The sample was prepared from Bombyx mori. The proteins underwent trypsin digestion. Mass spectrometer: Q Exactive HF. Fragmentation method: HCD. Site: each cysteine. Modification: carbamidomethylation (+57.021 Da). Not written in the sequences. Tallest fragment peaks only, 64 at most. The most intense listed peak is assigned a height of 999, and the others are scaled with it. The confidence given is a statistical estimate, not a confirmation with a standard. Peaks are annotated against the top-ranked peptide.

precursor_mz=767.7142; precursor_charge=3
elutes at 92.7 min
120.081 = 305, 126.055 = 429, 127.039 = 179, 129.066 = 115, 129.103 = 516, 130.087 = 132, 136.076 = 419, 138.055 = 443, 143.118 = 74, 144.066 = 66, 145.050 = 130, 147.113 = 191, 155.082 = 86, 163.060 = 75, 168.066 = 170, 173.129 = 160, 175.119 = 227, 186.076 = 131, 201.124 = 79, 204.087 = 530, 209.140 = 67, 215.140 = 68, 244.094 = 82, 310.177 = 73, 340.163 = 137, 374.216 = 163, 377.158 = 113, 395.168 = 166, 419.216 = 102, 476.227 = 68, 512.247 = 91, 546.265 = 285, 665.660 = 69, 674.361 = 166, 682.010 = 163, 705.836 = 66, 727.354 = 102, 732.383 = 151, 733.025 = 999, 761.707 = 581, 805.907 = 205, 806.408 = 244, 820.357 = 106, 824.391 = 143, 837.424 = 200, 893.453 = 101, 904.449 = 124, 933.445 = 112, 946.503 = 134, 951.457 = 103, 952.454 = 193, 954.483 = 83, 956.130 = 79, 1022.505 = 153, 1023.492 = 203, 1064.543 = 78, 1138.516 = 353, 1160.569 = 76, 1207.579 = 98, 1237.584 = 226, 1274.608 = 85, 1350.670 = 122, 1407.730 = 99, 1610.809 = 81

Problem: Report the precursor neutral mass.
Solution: A neutral mass of 2300.121 Da follows from (m/z − 1.00728) × 3.

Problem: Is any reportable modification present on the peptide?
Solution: None.

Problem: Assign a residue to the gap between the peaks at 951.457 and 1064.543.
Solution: With a residue mass of 113.084, leucine or isoleucine (L/I) matches the gap of 113.086.

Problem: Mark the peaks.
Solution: y1 175.12 | y3 374.22 | y5 546.27 | y6 674.36 | y7 837.42 | y7++ 419.22 | y8 952.45 | y9 1023.49 | y9++ 512.25 | y10 1138.52 | y11 1237.58 | y12 1350.67 | y13++ 732.38 | y16++ 904.45 | y18++ 1022.51 | y18+++ 682.01 | b3 395.17 | b8 951.46 | b8++ 476.23 | b9 1064.54 | b3-H2O 377.16 | b7-H2O 820.36 | b8-H2O 933.45 | precursor-H2O+++ 761.71 | immonium Y 136.08

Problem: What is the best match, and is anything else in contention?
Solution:
1) EQHVDQTLLVDADYKGDQAR (99%)